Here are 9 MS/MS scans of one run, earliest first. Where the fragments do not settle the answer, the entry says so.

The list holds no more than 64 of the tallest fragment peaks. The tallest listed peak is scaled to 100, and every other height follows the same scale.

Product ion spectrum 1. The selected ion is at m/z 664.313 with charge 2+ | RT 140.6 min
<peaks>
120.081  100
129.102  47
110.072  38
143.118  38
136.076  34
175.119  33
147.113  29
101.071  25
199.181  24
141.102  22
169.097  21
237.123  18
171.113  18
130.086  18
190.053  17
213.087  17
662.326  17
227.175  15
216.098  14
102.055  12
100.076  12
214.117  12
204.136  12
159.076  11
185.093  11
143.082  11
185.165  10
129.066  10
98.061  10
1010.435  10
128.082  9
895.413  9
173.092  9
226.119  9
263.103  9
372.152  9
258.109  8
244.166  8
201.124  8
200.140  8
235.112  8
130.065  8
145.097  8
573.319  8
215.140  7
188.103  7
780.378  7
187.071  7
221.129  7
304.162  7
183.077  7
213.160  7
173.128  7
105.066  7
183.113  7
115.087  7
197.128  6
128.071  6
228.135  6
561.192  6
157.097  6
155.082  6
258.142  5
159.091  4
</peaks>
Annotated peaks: y1 +R 175.119, y2 +E 304.162, y6 780.378, y8 +DD 1010.435, b2 +GI 171.113, b8 895.413, a2 143.118, E immonium 102.055, F immonium 120.081
Candidate: GIFDDSFIEER (prob. 0.80)

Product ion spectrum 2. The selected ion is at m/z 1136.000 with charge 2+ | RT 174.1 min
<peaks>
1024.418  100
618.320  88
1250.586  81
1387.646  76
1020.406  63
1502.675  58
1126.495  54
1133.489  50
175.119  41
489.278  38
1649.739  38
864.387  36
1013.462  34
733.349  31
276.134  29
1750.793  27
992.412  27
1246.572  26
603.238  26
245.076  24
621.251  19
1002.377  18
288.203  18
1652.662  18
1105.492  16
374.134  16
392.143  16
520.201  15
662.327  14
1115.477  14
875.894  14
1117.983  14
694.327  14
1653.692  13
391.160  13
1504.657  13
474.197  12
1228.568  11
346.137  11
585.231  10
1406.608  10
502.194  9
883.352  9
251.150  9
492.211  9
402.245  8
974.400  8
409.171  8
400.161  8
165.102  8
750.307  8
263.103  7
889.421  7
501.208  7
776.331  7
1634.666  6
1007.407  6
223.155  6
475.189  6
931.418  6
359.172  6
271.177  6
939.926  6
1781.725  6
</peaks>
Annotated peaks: y1 +R 175.119, y2 +L 288.203, y3 +N 402.245, y4 +S 489.278, y5 +E 618.320, y6 +D 733.349, y7 +M 864.387, y8 +C(+57.02) 1024.418, y10 +IL 1250.586, y11 +H 1387.646, y11++ 694.327, y12 +D 1502.675, y13 +F 1649.739, y14 +T 1750.793, y14++ 875.894, y15++ +Q 939.926, y16++ +F 1013.462, b2 +ED 245.076, b3 +F 392.143, b4 +Q 520.201, b5 +T 621.251, b7 +FD 883.352, b8 +H 1020.406, b9 +I 1133.489, b10 +L 1246.572, b11 +C(+57.02) 1406.608, b13 +MD 1652.662, b14 +E 1781.725, y2-NH3 271.177, y15-NH3++ 931.418, b3-H2O 374.134, b4-H2O 502.194, b5-H2O 603.238, b6-H2O 750.307, b9-H2O 1115.477, b10-H2O 1228.568, b13-H2O 1634.666, a4 492.211, a8 992.412, a9 1105.492, precursor-H2O++ 1126.495, internal HI-CO 223.155, internal HI 251.150, internal DF 263.103, internal FQ 276.134, internal DFQ 391.160, internal FDH 400.161, internal TFDH 501.208
Candidate: EDFQTFDHILC(+57.02)MDESNLR via the M+1 peak (prob. 0.99)
Modified residues: carbamidomethylation on C11; Elemental formula: C96H144N26O34S2; Calculated mass: 2268.9780 Da

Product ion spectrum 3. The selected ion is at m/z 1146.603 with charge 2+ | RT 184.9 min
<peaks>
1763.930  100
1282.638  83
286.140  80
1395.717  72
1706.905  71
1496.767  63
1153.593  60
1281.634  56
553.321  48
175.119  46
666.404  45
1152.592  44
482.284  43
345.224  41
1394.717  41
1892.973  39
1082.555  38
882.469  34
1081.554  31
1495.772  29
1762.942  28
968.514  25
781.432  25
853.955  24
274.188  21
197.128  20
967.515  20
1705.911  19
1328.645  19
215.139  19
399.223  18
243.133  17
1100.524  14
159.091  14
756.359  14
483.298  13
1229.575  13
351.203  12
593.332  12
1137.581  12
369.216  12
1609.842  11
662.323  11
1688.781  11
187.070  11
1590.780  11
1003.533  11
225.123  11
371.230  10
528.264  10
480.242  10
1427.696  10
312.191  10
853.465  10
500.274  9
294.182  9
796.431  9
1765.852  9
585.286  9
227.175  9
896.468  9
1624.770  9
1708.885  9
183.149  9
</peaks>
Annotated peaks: y1 +R 175.119, y2 +V 274.188, y3 +A 345.224, y4 +H 482.284, y5 +A 553.321, y6 +I 666.404, y7 +D 781.432, y8 +W 967.515, y9 +N 1081.554, y10 +A 1152.592, y11 +E 1281.634, y12 +L 1394.717, y13 +T 1495.772, y15 +PL 1705.911, y15++ 853.465, y16 +G 1762.942, b3 +GVE 286.140, b4 +L 399.223, b5 +E 528.264, b6 +G 585.286, b9 +PLT 896.468, b15 1624.770, a4 371.230, a5 500.274, internal EG 187.070, internal LT-H2O 197.128, internal LT 215.139, internal EL-H2O 225.123, internal EL 243.133, internal PLT-H2O 294.182, internal PLT 312.191, internal GPLT 369.216, W immonium 159.091, y8 isotope 968.514, y9 isotope 1082.555, y10 isotope 1153.593, y11 isotope 1282.638, y12 isotope 1395.717, y13 isotope 1496.767, y15 isotope 1706.905
Candidate: GVELEGPLTLEANWDIAHAVR via the M+2 peak (prob. 0.95)
Modified residues: none; Elemental formula: C102H160N28O32; Calculated mass: 2289.1753 Da

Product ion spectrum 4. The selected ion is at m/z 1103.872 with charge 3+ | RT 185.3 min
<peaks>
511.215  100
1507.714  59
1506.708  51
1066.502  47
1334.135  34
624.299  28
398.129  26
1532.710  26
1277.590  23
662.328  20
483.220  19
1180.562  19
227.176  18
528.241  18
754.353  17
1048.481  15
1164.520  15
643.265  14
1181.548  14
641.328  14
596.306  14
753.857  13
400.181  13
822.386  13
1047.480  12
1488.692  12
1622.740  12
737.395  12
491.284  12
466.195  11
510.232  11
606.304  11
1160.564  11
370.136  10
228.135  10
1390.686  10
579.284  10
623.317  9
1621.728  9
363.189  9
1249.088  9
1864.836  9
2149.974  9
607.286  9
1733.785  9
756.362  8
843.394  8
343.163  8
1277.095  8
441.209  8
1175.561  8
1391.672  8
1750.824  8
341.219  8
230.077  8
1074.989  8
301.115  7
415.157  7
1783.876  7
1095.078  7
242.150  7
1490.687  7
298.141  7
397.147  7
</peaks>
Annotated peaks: y3 +TDK 363.189, y4 +K 491.284, y5 +D 606.304, y7 +SE 822.386, y9 +PF 1066.502, y10 +N 1180.562, y13 +PTQ 1506.708, y13++ 753.857, y14 +D 1621.728, y16 +DQ 1864.836, y20++ 1074.989, y24++ 1277.095, b3 +QGD 301.115, b4 +N 415.157, b5 +L 528.241, b6 +I 641.328, y9-H2O 1048.481, y13-H2O 1488.692, b4-H2O 397.147, b4-NH3 398.129, b5-H2O 510.232, b5-NH3 511.215, b6-H2O 623.317, b6-NH3 624.299, b7-NH3 737.395, b18-NH3 1783.876, internal LI 227.176, internal NL 228.135, internal DN 230.077, internal NLI 341.219, internal DNL 343.163, internal GDNL 400.181, internal PTQN 441.209, y13++ isotope 754.353, y24++ isotope 1277.590, y13 isotope 1507.714, y14 isotope 1622.740
Candidate: QGDNLILGFSIGGGIDQDPTQNPFSEDKTDK via the M+3 peak (prob. 0.95)
Modified residues: none; Elemental formula: C142H220N38O53; Calculated mass: 3305.5688 Da

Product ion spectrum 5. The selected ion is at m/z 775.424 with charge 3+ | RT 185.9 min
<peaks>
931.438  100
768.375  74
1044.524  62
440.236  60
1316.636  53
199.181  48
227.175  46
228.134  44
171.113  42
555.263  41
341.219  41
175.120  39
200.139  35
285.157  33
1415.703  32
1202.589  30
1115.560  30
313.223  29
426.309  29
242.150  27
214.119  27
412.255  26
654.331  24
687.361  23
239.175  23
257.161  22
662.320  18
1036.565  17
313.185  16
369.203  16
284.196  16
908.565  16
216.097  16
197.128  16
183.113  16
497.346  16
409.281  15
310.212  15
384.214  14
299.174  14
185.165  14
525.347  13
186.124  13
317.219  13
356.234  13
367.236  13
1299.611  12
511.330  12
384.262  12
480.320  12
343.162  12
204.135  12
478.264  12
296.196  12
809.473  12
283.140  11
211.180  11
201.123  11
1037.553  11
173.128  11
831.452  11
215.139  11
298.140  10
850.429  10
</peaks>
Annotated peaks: y1 +R 175.120, y3 +GH 369.203, y4 +A 440.236, y5 +D 555.263, y6 +V 654.331, y7 +N 768.375, y8 +Y 931.438, y9 +L 1044.524, y10 +A 1115.560, y11 +S 1202.589, y12 +N 1316.636, y13 +V 1415.703, y17++ 850.429, b2 +LG 171.113, b3 +L 284.196, b4 +G 341.219, b11 908.565, y12-NH3 1299.611, a4 313.223, internal VN-CO 186.124, internal VN 214.119, internal GLG 228.134, internal GLA 242.150, internal VAGG 285.157, internal AVAG 299.174, internal VVN 313.185, internal VDAG 343.162
Candidate: LGLGLAVAGGVVNSALYNVDAGHR via the M+1 peak (prob. 0.99)
Modified residues: none; Elemental formula: C102H167N31O31; Calculated mass: 2322.2444 Da

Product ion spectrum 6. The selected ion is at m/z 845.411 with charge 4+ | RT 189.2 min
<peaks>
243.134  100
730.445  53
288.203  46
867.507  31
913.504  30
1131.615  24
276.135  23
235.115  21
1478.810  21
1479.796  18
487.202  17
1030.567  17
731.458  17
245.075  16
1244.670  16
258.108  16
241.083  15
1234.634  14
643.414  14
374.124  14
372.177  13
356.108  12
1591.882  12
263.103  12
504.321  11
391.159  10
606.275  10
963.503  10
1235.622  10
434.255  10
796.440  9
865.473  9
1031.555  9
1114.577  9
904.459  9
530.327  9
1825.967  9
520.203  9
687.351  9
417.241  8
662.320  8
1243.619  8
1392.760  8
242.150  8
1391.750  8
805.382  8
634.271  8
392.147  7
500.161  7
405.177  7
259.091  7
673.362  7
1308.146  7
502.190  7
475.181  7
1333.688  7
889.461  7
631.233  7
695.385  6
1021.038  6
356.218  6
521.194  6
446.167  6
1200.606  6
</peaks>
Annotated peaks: y2 +IR 288.203, y3 +E 417.241, y4 +L 530.327, y5 +L 643.414, y6 +S 730.445, y7 +H 867.507, y7++ 434.255, y8 +Y 1030.567, y9 +T 1131.615, y11 +FL 1391.750, y12 +S 1478.810, y13 +L 1591.882, y13++ 796.440, y15++ +PH 913.504, y17++ +SQ 1021.038, y21++ 1243.619, y22++ +E 1308.146, b2 +LE 243.134, b3 +E 372.177, b4 +D 487.202, b5 +F 634.271, y9-NH3 1114.577, y21-H2O++ 1234.634, a5 606.275, internal EE-H2O 241.083, internal ED 245.075, internal QE 258.108, internal EE 259.091, internal DF 263.103, internal FQ 276.135, internal LLE 356.218, internal DFQ 391.159, internal EDF 392.147, internal FQE 405.177, internal SGDW 446.167, internal EDFQ 520.203, internal PHLSFL 695.385, y11 isotope 1392.760
Candidate: LEEDFQESGDWSQPHLSFLTYHSLLEIR via the M+2 peak (prob. 0.98)
Modified residues: none; Elemental formula: C153H222N38O49; Calculated mass: 3375.6048 Da

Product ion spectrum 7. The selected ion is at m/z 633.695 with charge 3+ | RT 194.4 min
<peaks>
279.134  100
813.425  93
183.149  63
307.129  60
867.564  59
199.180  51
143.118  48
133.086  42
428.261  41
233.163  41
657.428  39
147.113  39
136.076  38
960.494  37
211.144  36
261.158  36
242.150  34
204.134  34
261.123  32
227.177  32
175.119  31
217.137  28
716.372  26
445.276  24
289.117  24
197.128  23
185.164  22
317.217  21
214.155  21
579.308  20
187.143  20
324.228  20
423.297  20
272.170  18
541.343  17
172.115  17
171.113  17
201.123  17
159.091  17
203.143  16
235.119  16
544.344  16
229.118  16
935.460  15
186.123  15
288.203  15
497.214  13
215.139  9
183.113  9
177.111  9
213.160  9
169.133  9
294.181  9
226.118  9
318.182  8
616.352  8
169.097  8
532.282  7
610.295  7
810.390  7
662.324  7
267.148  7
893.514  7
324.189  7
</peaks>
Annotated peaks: y1 +K 147.113, y2 +N 261.158, y4 +LA 445.276, y5 +V 544.344, y6 +L 657.428, y8 +PI 867.564, a2 217.137, a3 318.182
Candidate: MITSEALEGVPILVLANK via the M+1 peak (prob. 0.90)
Modified residues: none; Elemental formula: C85H148N20O26S; Calculated mass: 1897.0594 Da

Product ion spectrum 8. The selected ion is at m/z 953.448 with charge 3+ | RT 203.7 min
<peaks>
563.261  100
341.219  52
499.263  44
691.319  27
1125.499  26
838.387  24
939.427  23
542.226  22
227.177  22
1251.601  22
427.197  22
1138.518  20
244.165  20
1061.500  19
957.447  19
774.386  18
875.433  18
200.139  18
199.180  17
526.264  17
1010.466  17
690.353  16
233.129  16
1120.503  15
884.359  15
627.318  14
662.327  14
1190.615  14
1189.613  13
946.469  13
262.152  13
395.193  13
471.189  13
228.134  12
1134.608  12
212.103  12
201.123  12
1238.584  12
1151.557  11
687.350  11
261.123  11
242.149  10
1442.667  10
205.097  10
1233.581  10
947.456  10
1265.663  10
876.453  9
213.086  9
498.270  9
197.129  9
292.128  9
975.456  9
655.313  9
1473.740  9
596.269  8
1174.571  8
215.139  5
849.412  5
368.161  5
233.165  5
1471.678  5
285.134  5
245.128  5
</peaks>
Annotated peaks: y2 +SR 262.152, y3++ +M(+15.99) 205.097, y5 +PG 563.261, y6 +Q 691.319, y7 +F 838.387, y8 +T 939.427, y9 +A 1010.466, y10 +D 1125.499, y11 +L 1238.584, y13 +GF 1442.667, b11 975.456, b12 +Y 1138.518, b13 +I 1251.601, b15 +YG 1471.678, y5-CH4SO 499.263, y6-CH4SO 627.318, y7-CH4SO 774.386, y8-CH4SO 875.433, y9-CH4SO 946.469, y10-CH4SO 1061.500, b4-NH3 427.197, b5-NH3 526.264, b11-H2O 957.447, b12-H2O 1120.503, b13-H2O 1233.581, a11 947.456, internal AVG 228.134, internal PF 245.128, internal YGF 368.161
Candidate: QPFAVGGSGSSYIYGFLDATFQPGM(+15.99)SR via the M+2 peak (prob. 0.60) / QPFAVGGSGSSYIYGFLDATFQP(+15.99)GMSR via the M+2 peak (prob. 0.40)

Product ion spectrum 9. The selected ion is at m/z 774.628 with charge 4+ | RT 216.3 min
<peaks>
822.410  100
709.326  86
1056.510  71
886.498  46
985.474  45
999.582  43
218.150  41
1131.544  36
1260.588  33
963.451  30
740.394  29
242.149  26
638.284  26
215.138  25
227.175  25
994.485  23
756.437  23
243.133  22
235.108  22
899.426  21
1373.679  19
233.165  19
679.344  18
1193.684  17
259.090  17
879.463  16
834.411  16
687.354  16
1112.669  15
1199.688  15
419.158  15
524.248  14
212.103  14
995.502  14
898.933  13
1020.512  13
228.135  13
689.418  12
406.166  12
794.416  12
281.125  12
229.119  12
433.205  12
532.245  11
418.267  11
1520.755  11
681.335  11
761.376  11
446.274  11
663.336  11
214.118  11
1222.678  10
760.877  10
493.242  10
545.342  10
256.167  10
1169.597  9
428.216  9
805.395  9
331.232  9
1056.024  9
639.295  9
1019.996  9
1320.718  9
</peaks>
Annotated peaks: y2 +AK 218.150, y3 +I 331.232, y4 +S 418.267, y6 +C(+57.02)T 679.344, y8 +SL 879.463, y9 +D 994.485, y10 +H 1131.544, y11 +E 1260.588, y12 +L 1373.679, y13 +F 1520.755, y13++ 760.877, y14++ +F 834.411, y15++ +E 898.933, y16++ +E 963.451, y17++ +I 1019.996, b5 524.248, b6 +N 638.284, b7 +A 709.326, b8 +L 822.410, b9 +Y 985.474, b9++ 493.242, b10 +A 1056.510, b11 +I 1169.597, b8-NH3 805.395, a7 681.335, a8 794.416, internal IE-CO 215.138, internal LN 228.135, internal YA 235.108, internal IE 243.133, internal EE 259.090, y13++ isotope 761.376
Candidate: ASDHLNALYAIEEFFLEHDSLC(+57.02)TSIAK via the M+1 peak (prob. 0.99)
Modified residues: carbamidomethylation on C22; Elemental formula: C138H208N34O45S; Calculated mass: 3093.4754 Da

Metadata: Species: Taeniopygia guttata. The study characterises the germline-restricted chromosome (GRC) of the zebra finch and tests whether GRC-linked gene paralogs are translated. Testes from seven males and ovaries from two females were analysed by gel-fractionated shotgun proteomics, searching for peptides specific to GRC-linked versus autosomal paralogs. Gonads dounced in RIPA buffer, 150 µg protein run on NuPAGE gel, 4 molecular-weight fractions per sample, in-gel trypsin digestion, StageTip desalting; EASY-nLC 1200 C18 215-min gradient, Q Exactive HF Top20 DDA, MaxQuant LFQ. Conditions of this sample: run type: fraction series; extract: RIPA buffer protein extract, SDS-PAGE in-gel tryptic digest. Digestion of the proteins employed trypsin. Note that fragmentation was by HCD.